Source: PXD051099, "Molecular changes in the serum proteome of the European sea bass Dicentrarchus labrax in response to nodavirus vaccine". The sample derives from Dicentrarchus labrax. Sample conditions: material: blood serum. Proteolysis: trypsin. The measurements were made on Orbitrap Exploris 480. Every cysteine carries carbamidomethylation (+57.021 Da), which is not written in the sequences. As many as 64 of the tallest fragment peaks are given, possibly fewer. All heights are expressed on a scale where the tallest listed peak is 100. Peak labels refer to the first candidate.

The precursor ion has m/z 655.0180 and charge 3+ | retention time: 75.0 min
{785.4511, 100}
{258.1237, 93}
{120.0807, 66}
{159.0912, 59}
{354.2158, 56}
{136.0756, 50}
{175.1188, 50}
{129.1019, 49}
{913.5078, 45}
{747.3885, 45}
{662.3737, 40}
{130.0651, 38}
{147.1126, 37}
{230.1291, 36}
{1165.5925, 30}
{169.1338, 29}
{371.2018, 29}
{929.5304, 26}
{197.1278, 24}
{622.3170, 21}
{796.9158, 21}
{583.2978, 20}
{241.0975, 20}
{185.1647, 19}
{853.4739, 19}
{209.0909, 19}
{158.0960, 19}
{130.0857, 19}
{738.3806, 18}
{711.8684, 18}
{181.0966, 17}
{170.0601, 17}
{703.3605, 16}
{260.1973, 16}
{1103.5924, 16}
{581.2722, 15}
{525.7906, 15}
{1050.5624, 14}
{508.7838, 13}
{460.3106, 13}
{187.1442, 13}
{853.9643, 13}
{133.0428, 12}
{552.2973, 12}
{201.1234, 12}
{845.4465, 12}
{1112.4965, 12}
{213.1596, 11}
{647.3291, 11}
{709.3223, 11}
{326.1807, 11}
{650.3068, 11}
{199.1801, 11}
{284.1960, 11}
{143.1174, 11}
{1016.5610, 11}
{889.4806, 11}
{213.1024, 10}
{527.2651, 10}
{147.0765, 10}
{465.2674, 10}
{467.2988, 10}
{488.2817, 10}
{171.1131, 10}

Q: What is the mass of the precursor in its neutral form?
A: (m/z − 1.00728) × 3 = 1962.032 Da.

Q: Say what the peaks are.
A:
785.4511  y7+
258.1237  b2+
159.0912  Imm-W
175.1188  y1+
913.5078  y8+
747.3885  y14++
230.1291  a2+
1165.5925  y10+
371.2018  b3+
796.9158  y15++
583.2978  y10++
185.1647  int(LV-CO)
853.4739  y16++
738.3806  b14++
711.8684  y13++
703.3605  y13-NH3++
525.7906  y9++
1050.5624  y9+
201.1234  int(SL)
213.1596  int(LV)
284.1960  int(ALV)
143.1174  int(VA-CO)
488.2817  y4+
171.1131  int(VA)

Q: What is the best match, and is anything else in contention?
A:
- WALVAGSLN[Deamidated]HQPSIEALR - near certain

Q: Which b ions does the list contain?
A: b2, b3 and b14.